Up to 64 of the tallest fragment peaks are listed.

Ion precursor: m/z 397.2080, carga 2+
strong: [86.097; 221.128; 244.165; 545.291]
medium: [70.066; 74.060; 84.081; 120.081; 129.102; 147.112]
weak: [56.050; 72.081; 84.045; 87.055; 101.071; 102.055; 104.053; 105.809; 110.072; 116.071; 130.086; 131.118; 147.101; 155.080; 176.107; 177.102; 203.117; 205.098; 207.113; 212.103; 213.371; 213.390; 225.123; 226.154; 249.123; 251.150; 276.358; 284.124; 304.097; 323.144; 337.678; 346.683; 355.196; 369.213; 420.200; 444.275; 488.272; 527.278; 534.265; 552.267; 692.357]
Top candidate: TFSDVPK
Match confidence: 0.95
Modifications: none; Theoretical neutral mass: 792.4018 Da; Mass error: -0.4 ppm; Explained intensity: 67%; Backbone bonds with an ion: 4 of 6; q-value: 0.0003; Measured neutral mass: 792.401 Da
Interpreted peaks: 70.066 (immonium P), 72.081 (immonium V), 74.060 (a1+), 84.081 (immonium K-NH3), 120.081 (immonium F), 129.102 (y1-H2O+), 130.086 (y1-NH3+), 147.112 (y1+), 221.128 (a2+), 226.154 (y2-H2O+), 244.165 (y2+), 249.123 (b2+), 337.678 (y6-H2O++), 346.683 (y6++), 527.278 (y5-H2O+), 545.291 (y5+), 692.357 (y6+)

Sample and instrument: The sample analysed here came from Maribacter sp. MAR_2009_72. Experimental condition: strain: MAR_2009_72 (DSM 29384); material: cells; medium: HaHa_100V with 0.3 g/L casamino acids; treatment: galactose; dose: 2 g/L; time: harvest at OD600 0.25. Proteolysis: trypsin. Fragmentation by HCD; spectra measured on Q Exactive HF.